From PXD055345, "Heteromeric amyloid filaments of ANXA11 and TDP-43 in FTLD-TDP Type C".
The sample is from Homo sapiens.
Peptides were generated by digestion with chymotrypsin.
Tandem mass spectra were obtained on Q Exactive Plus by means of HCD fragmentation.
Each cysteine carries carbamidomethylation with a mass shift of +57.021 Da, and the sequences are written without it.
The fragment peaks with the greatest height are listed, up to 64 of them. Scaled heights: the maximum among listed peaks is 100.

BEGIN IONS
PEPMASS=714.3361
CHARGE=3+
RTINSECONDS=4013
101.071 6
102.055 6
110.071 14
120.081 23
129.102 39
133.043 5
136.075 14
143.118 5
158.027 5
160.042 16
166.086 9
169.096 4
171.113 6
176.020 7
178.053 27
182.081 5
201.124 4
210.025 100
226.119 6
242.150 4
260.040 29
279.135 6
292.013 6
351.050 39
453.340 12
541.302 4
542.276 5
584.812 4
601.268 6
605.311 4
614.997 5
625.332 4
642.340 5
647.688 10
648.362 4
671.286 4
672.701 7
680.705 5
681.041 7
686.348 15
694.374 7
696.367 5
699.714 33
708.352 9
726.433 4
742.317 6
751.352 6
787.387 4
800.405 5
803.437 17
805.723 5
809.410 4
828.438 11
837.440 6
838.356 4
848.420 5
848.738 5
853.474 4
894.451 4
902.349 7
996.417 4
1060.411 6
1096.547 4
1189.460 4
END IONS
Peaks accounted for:
- y1 +F, 166.086
- y5, 671.286
- y6 +A, 742.317
- y7 +C, 902.349
- y9 +SA, 1060.411
- y10 +E, 1189.460
- b2^2+ +KK, 129.102
- b8, 853.474
- b10^2+ +VE, 541.302
- b11^2+ +S, 584.812
- y7-64, 838.356
- y9-64, 996.417
- immonium E, 102.055
- immonium F, 120.081
- immonium C(cam), 133.043
Best candidate: KKPGLEEAVESACAM(ox)RDSF
Confidence: 99%
Modified residues: oxidation on M15
Elemental formula: C89H145N25O32S2
Theoretical neutral mass: 2139.9929 Da
Mass error: -3.0 ppm
Intensity explained: 20%
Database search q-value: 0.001
Source protein: Isoleucine--tRNA ligase, mitochondrial (IARS2, Q9NSE4)
Position in protein: 871-889
Taxon: Homo sapiens
Measured neutral mass: 2139.986 Da
Order not fixed by the main ion series: P3-A8, M15-S18